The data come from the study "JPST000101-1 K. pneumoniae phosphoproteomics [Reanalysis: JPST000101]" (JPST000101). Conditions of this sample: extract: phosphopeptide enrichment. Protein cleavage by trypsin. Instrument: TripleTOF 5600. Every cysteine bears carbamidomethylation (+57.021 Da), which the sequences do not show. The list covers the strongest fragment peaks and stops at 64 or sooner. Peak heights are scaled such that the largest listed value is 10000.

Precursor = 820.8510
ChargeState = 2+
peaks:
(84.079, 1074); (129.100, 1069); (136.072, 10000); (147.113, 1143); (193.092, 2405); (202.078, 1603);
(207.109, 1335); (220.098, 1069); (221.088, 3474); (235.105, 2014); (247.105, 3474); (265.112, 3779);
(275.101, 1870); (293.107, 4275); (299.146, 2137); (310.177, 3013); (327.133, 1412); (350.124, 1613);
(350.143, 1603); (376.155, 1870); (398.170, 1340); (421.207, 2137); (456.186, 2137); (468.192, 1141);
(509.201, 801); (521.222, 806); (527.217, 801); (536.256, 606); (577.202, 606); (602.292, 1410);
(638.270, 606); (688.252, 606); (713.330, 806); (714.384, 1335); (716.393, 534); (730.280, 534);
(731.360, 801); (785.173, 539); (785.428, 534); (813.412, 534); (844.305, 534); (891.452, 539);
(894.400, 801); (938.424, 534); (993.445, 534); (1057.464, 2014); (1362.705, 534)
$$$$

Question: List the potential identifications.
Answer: YGEYAYYEYEYK [very high]

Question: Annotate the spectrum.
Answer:
mz,ion
147.113,y1
221.088,b2
310.177,y2
350.143,b3
421.207,y3-H2O
602.292,y4
713.330,y5-H2O
894.400,y6
1057.464,y7

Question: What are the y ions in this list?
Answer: y1, y2, y4, y6 and y7.

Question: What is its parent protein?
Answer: Polysaccharide biosynthesis tyrosine autokinase (FME62_08625, A0AAW9UUP7), residues 703 to 714 (other genes whose proteins hold it: 2).

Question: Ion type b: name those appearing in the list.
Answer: b2 and b3.